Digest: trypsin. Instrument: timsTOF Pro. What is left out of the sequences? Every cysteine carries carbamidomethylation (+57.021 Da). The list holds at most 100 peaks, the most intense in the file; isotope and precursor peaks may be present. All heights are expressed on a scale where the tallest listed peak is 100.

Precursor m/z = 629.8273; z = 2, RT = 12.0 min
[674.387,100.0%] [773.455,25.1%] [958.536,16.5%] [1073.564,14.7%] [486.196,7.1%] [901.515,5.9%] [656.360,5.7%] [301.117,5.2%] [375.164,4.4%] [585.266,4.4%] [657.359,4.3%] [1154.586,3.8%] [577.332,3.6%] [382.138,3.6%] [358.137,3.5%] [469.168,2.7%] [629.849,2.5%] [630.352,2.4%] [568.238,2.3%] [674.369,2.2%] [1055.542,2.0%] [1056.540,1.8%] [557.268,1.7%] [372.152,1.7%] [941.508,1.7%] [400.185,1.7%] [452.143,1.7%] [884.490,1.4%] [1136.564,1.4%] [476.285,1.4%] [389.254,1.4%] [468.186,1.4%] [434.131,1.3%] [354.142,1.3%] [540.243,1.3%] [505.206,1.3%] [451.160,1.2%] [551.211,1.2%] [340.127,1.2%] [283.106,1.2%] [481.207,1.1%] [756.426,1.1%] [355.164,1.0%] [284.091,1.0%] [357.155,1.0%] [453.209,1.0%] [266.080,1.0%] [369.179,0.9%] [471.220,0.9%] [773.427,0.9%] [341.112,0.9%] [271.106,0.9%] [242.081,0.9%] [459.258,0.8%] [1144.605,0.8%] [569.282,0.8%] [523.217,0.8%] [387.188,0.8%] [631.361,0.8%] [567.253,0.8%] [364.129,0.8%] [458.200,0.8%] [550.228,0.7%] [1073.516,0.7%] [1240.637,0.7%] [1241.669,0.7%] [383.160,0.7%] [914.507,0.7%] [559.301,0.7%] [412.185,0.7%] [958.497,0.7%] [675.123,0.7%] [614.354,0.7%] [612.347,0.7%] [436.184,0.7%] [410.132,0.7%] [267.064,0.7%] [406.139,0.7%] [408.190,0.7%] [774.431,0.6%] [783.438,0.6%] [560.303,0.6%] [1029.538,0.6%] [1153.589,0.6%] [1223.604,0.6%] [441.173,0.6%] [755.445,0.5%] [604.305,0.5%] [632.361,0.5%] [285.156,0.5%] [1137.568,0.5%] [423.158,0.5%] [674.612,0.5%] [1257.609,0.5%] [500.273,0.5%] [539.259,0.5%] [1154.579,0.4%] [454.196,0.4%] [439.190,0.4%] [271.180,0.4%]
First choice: NADGQVPTSTLR
Probability correct: 0.99
Elemental formula: C51H87N17O20 | Bonds covered: 9 of 11 | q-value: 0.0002 | Measured neutral mass: 1257.640 Da
Peaks accounted for: 674.387 = y6 | 773.455 = y7 | 958.536 = y9 | 1073.564 = y10 | 486.196 = b5 | 901.515 = y8 | 301.117 = b3 | 585.266 = b6 | 577.332 = y5 | 358.137 = b4 | 469.168 = b5-NH3 | 568.238 = b6-NH3 | 557.268 = a6 | 372.152 = int ADGQ | 941.508 = y9-NH3 | 400.185 = int DGQV | 884.490 = y8-NH3 | 476.285 = y4 | 389.254 = y3 | 468.186 = b5-H2O | 340.127 = b4-H2O | 283.106 = b3-H2O | 756.426 = y7-NH3 | 284.091 = b3-NH3 | 341.112 = b4-NH3 | 459.258 = y4-NH3 | 1144.605 = y11 | 387.188 = int PTST | 567.253 = b6-H2O | 458.200 = a5 | 755.445 = y7-H2O | 285.156 = int GQV | 500.273 = int PTSTL | 271.180 = y2-NH3